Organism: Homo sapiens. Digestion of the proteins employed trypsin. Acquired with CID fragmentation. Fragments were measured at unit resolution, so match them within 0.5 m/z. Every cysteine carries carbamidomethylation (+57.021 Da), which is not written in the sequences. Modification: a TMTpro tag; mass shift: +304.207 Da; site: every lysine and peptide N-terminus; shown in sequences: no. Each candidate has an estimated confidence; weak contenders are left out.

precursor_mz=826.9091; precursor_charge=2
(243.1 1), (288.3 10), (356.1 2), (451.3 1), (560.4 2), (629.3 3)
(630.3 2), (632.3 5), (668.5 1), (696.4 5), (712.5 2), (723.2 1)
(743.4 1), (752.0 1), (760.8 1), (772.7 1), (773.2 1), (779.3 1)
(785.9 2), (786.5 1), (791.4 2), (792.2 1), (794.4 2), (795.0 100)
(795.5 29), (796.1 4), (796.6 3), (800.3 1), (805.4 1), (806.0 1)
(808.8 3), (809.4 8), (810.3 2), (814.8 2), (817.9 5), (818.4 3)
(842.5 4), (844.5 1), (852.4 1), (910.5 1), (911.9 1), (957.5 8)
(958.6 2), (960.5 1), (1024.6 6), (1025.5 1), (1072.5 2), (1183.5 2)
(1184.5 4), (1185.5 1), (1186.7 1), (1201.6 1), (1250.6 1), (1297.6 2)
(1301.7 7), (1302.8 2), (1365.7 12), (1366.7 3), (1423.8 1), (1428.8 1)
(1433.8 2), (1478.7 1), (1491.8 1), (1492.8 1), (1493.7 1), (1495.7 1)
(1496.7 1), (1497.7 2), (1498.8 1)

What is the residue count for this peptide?
Residue count: 11.

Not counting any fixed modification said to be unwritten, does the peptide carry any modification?
Modified: yes (oxidation on M1).

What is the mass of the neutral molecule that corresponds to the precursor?
Applying (m/z − 1.00728) × 2 yields 1651.804 Da.

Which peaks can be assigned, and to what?
288.3 y2; 629.3 y5; 957.5 y8; 696.4 b3; 809.4 b4; 1024.6 b6; 1365.7 b9; 1184.5 y10-NH3; 817.9 precursor-H2O²⁺; 630.3 y5 iso1; 810.3 b4 iso1; 958.6 y8 iso1; 1025.5 b6 iso1; 1185.5 y10-NH3 iso1; 1366.7 b9 iso1

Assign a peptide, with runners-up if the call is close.
M(ox)EDLTNPEDIR
Match confidence: very strong, 99%

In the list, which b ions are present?
b3, b4, b6 and b9.